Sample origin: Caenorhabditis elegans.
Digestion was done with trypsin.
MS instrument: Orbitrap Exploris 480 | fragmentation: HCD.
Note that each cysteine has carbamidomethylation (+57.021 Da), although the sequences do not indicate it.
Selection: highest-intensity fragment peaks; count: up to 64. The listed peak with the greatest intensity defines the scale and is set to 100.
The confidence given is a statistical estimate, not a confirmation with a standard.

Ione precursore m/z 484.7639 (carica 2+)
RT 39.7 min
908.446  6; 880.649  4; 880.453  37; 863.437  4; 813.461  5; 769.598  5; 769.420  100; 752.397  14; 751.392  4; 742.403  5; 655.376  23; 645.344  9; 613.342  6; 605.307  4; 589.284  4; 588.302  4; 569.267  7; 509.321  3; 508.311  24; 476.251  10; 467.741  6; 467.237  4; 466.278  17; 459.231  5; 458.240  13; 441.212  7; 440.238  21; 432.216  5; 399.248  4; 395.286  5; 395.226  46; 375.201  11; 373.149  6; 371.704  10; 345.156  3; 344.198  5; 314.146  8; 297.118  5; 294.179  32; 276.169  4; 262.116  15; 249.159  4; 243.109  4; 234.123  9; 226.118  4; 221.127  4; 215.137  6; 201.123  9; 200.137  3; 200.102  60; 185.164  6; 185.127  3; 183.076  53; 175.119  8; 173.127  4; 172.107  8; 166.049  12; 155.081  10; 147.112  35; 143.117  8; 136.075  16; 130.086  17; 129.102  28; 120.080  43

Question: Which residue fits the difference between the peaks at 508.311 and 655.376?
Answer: Observed difference: 147.065. Matching residue: phenylalanine (F). Residue mass: 147.068.

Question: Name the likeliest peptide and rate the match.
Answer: AQNFLTFK
P(correct): 99%
Next best: none

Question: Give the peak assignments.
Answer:
120.080 imm(F)
129.102 y1-H2O+
130.086 y1-NH3+
147.112 y1+
172.107 a2+
183.076 b2-NH3+
200.102 b2+
215.137 int(LT)
234.123 int(NF-CO)
243.109 int(QN)
262.116 int(NF)
276.169 y2-H2O+
294.179 y2+
297.118 b3-NH3+
314.146 b3+
375.201 int(NFL)
395.226 y3+
440.238 y7-H2O++
476.251 parent-NH3++
508.311 y4+
655.376 y5+
752.397 y6-NH3+
769.420 y6+
880.453 y7-NH3+